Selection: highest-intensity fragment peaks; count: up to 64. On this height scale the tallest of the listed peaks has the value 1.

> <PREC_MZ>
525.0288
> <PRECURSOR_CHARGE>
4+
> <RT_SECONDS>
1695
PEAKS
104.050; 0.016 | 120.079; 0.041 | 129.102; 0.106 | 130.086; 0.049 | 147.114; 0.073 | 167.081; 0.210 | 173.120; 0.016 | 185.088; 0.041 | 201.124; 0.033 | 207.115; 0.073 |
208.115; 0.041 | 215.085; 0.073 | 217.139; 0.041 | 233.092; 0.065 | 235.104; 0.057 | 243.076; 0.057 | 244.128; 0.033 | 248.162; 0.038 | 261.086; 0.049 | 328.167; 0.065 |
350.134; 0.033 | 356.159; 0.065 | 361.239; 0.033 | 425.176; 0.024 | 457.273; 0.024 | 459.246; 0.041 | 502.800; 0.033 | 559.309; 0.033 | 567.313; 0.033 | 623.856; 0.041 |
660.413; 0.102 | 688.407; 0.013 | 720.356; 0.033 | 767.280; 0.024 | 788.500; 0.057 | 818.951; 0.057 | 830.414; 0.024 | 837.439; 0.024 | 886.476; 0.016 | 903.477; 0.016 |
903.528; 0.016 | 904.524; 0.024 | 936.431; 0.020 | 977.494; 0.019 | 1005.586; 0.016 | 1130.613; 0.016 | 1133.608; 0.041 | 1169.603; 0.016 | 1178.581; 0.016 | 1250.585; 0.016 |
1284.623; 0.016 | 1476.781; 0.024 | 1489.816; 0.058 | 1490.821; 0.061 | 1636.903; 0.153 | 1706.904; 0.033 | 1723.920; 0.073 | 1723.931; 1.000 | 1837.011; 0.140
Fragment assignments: 147.114 (y1 +K), 248.162 (y2 +T), 361.239 (y3 +L), 660.413 (y5 +WI), 788.500 (y6 +K), 903.528 (y7 +D), 502.800 (y8²⁺ +T), 1133.608 (y9 +E), 567.313 (y9²⁺), 623.856 (y10²⁺ +I), 1489.816 (y12 +DK), 1636.903 (y13 +F), 818.951 (y13²⁺), 1723.931 (y14 +S), 1837.011 (y15 +I), 261.086 (b2 +EM), 129.102 (y1-H2O), 130.086 (y1-NH3), 1706.904 (y14-NH3), 243.076 (b2-H2O), 356.159 (b3-H2O), 233.092 (a2), 201.124 (int. IS), 244.128 (int. DK), 350.134 (int. SFD), 104.050 (immonium M), 120.079 (immonium F), 1490.821 (y12+i)
Best hit: EMISFDKIETDKWILTK
Assignment confidence: 99%
Molecular formula: C96H153N21O29S
Precursor mass error: -0.1 ppm
Matched intensity: 69%
Cleavages seen: 13 of 16

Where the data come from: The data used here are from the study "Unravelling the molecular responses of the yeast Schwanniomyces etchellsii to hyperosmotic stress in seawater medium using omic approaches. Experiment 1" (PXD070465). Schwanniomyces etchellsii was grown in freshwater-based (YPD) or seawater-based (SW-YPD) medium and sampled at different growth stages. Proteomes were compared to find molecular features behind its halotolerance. Cells lysed, protein cleaned on 1D SDS-PAGE gel, trypsin digestion; nanoLC C18, 45 min gradient, TripleTOF 6600plus in SWATH mode, spectral library from gel slices. Conditions of this sample: organism: Schwanniomyces etchellsii; strain: CECT 11406; material: yeast cells. Protease: trypsin. The experiment used TripleTOF 6600+ as its mass spectrometer.